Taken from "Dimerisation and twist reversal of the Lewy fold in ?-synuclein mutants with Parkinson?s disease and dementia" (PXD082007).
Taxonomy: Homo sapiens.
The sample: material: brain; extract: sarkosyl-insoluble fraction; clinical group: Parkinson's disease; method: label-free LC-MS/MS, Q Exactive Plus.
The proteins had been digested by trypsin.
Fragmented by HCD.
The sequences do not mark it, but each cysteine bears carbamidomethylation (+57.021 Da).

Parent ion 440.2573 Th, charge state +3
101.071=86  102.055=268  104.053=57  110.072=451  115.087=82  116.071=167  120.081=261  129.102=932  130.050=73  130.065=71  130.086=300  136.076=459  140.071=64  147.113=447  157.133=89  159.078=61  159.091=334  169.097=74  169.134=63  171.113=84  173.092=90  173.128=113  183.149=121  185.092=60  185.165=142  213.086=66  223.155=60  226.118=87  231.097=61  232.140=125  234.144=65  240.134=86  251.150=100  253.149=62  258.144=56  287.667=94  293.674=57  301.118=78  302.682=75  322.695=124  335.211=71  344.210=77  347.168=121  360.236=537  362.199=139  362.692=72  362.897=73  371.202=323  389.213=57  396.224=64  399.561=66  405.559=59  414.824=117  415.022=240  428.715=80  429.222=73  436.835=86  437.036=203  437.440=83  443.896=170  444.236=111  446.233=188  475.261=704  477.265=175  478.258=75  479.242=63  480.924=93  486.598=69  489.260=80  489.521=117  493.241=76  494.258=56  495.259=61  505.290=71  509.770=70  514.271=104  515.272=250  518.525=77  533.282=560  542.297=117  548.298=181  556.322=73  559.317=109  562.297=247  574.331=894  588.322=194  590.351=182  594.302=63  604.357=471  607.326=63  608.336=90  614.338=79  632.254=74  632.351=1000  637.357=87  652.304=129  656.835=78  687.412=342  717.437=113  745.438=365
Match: ARGFTVIVDGRK
Confidence: almost certain
Alternative assignments: -
Modified residues: none
Elemental formula: C58H99N19O16
Explained intensity: 45%
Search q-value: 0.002
Protein: SEC14 domain and spectrin repeat-containing protein 1 (SESTD1, Q86VW0)
Residues: 60-71
Measured neutral mass: 1317.750 Da
Order taken from the database: A1-T5, G10-R11
Interpreted peaks:
120.081,immonium F
129.102,y1-18
130.086,y1-17
147.113,y1
287.667,y5^2
344.210,y6^2
360.236,y3
475.261,y4
505.290,a5
515.272,b5-18
533.282,b5
556.322,y5-18
574.331,y5
604.357,a6
614.338,b6-18
632.351,b6
687.412,y6
717.437,a7
745.438,b7